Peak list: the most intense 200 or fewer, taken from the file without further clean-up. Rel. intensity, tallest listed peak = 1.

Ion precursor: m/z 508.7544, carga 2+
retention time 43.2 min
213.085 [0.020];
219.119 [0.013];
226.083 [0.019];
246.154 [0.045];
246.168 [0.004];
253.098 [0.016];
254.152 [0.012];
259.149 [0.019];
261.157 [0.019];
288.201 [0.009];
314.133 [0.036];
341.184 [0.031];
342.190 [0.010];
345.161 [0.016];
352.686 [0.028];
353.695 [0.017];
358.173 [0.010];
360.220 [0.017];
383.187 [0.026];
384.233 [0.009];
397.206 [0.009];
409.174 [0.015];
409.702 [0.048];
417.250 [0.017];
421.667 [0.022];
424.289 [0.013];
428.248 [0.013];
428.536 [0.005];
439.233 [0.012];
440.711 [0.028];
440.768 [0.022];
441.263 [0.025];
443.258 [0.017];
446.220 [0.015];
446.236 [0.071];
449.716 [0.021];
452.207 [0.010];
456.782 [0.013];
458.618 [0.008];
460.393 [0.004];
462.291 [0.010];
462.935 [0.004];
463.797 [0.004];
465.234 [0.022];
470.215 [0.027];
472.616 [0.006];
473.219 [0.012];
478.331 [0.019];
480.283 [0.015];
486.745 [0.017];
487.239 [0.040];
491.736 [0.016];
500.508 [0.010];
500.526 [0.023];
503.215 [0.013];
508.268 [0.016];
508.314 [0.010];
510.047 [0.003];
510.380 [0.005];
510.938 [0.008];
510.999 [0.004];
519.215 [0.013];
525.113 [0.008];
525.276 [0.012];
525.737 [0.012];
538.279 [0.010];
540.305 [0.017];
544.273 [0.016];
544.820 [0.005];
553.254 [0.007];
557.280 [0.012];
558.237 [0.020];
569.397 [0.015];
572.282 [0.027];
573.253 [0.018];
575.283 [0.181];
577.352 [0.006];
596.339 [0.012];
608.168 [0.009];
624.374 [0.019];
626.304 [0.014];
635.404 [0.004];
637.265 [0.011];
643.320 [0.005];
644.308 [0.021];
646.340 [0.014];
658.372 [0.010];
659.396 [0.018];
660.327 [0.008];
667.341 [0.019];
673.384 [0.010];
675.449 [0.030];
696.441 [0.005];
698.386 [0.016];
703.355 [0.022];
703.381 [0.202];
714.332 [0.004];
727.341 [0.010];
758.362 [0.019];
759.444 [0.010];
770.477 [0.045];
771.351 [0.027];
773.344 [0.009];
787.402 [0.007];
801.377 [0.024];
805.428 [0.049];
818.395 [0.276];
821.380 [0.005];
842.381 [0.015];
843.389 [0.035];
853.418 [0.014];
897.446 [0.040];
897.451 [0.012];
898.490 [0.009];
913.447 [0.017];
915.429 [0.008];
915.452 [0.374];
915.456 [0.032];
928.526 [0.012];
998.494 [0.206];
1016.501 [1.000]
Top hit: TPDKEAEAR, probability 99%
PTMs: none; Molecular formula: C41H69N13O17; Calculated monoisotopic mass: 1015.4934 Da; Precursor mass error: +0.8 ppm; Intensity explained: 59%; Bond coverage: 7 of 8; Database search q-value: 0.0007; Protein match: Large ribosomal subunit protein uL1 (rplA, A5FIJ0); Residues: 80-88; Observed mass: 1015.494 Da; Residues the ladder does not order: A6-E7
Fragment matches: 246.15 y2, 314.13 b3, 341.18 internal PDK, 342.19 internal PDK+i, 358.17 y3-NH3, 409.70 y7^2, 446.24 y4, 449.72 y8-NH3^2, 553.25 b5-H2O, 575.28 y5, 703.38 y6, 771.35 b7, 801.38 y7-NH3, 818.40 y7, 842.38 b8, 897.45 y8-H2O, 915.45 y8, 1016.50 p

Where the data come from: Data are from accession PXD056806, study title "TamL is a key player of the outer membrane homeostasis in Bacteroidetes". Biological source: Flavobacterium johnsoniae. The sample: medium: CYE medium. Protease for the digest: trypsin. MS instrument: timsTOF Pro.